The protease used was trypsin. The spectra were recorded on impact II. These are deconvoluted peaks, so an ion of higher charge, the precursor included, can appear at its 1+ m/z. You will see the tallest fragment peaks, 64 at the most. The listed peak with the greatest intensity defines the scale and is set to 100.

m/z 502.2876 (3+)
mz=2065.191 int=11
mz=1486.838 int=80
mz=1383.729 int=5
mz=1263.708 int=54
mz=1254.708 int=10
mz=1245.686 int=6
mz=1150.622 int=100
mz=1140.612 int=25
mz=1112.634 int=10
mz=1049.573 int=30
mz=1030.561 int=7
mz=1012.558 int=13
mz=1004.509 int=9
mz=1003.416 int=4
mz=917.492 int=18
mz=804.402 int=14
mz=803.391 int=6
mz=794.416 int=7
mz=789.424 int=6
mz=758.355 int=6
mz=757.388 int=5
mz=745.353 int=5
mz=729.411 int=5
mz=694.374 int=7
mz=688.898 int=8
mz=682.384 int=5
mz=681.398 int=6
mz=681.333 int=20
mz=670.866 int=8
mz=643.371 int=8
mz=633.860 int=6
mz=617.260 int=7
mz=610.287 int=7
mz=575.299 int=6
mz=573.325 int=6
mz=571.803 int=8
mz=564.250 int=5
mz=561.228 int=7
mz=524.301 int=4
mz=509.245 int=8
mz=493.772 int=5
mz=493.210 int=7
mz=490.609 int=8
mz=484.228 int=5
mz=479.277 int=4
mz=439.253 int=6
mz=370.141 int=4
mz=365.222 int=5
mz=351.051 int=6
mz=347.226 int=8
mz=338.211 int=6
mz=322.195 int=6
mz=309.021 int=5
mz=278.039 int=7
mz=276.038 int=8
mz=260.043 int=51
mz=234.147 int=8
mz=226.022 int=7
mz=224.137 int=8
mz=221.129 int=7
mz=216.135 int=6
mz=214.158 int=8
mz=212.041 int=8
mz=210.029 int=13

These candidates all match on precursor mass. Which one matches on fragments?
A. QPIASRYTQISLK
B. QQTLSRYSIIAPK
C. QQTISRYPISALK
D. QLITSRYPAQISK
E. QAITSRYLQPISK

Option D, QLITSRYPAQISK. Number of matched b and y ions: 3 for A, 1 for B, 1 for C, 9 for D and 3 for E.

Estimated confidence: firm, 99%
Labelled peaks:
214.16 a2
216.14 y2-H2O
224.14 b2-H2O
234.15 y2
322.20 y6^2
338.21 b3-NH3
347.23 y3
439.25 b4-NH3
643.37 y6
670.87 b12-H2O^2
681.40 b6-H2O
682.38 b6-NH3
688.90 y12^2
789.42 y7-NH3
1012.56 b9-H2O
1030.56 b9
1049.57 y9
1140.61 b10-H2O
1150.62 y10
1245.69 y11-H2O
1254.71 b11-NH3
1263.71 y11